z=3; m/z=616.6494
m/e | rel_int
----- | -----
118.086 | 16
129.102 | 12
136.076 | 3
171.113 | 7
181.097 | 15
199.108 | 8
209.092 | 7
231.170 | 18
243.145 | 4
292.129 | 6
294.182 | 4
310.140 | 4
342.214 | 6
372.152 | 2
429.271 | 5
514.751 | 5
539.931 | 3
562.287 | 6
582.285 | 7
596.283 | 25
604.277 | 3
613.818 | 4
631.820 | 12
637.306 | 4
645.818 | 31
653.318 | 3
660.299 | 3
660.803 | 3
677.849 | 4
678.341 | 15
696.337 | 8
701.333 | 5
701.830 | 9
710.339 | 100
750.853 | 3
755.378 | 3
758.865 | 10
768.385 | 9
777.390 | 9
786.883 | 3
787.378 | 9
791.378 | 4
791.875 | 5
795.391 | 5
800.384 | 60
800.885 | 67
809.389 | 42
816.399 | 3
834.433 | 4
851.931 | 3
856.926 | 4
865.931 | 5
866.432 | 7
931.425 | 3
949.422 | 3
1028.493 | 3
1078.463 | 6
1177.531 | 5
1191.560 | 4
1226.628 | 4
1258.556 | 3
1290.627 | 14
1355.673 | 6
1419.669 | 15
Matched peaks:
  118.086 y1 +V
  231.170 y2 +I
  429.271 y4 +PT
  243.145 b3 +GGK
  342.214 b4 +V
  604.277 b6 +M[Oxidation]D
  1028.493 b10
  514.751 b10^2
  1191.560 b11 +Y
  596.283 b11^2
  1290.627 b12 +V
  645.818 b12^2
  1419.669 b13 +E
  710.339 b13^2
  758.865 b14^2 +P
  809.389 b15^2 +T
  865.931 b16^2 +I
  1226.628 b12-CH4SO
  637.306 b12-NH3^2
  1355.673 b13-CH4SO
  701.333 b13-H2O^2
  701.830 b13-NH3^2
  800.384 b15-H2O^2
  856.926 b16-H2O^2
  171.113 int(PT-CO)
  181.097 int(PT-H2O)
  199.108 int(PT)
  660.299 int(PGNYVE)
  136.076 immonium Y
  800.885 b15-H2O^2 M+1
  866.432 b16^2 M+1
Match: GGKVM[Oxidation]DRPGNYVEPTIV - 99%
Modified residues: oxidation on M5; Theoretical neutral mass: 1846.9247 Da; Precursor error: +0.9 ppm; Explained intensity: 74%; Cleavages seen: 10 of 16; Protein match: Alpha-aminoadipic semialdehyde dehydrogenase (ALDH7A1, P49419); Position in protein: 398-414; Species: Homo sapiens; Observed mass: 1846.926 Da

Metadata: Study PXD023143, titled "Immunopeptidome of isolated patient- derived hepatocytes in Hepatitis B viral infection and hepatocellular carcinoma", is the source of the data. The sample under study is from Homo sapiens. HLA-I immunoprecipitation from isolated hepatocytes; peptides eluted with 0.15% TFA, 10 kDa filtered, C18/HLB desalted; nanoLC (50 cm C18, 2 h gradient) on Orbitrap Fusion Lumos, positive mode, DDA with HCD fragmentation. Sample details: extract: HLA-I bound peptides (immunoprecipitation). Protease: none. Note that the data were acquired on Orbitrap Fusion Lumos with HCD fragmentation.